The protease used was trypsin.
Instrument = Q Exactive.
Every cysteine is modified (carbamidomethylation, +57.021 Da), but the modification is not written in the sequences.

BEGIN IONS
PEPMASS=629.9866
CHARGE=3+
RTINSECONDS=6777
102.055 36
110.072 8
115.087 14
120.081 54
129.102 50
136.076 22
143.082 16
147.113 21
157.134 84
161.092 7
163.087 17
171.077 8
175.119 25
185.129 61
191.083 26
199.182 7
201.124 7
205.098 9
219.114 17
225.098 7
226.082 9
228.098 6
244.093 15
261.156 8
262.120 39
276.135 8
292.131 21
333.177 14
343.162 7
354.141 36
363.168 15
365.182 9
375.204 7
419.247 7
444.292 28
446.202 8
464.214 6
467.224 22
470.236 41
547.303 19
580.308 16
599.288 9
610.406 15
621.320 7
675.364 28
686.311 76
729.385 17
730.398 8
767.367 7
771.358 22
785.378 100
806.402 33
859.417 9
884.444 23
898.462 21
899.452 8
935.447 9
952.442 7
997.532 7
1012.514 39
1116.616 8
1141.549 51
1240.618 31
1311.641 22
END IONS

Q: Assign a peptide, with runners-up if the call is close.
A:
* LATSGFAVENIVSEHGEK 0.99

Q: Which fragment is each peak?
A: 147.113 -> y1; 333.177 -> y3; 470.236 -> y4; 686.311 -> y6; 785.378 -> y7; 898.462 -> y8; 1012.514 -> y9; 1141.549 -> y10; 1240.618 -> y11; 185.129 -> b2; 129.102 -> y1-H2O; 767.367 -> y7-H2O; 157.134 -> a2; 205.098 -> int GF; 219.114 -> int FA; 226.082 -> int EN-H2O; 244.093 -> int EN; 276.135 -> int GFA; 292.131 -> int SGF; 343.162 -> int VEN; 354.141 -> int SEH; 363.168 -> int SGFA; 375.204 -> int GFAV; 102.055 -> imm. E; 110.072 -> imm. H; 120.081 -> imm. F

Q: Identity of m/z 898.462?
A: The peak at m/z 898.462 is the ion y8, which here means the last 8 residues (IVSEHGEK), charge 1+.

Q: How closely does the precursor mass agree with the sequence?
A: Calculated m/z 629.9864 implies an error of +0.3 ppm.

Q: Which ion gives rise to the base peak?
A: You are looking at y7 at m/z 785.378, which corresponds to the last 7 residues (VSEHGEK), charge 1+.

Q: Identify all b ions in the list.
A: b2.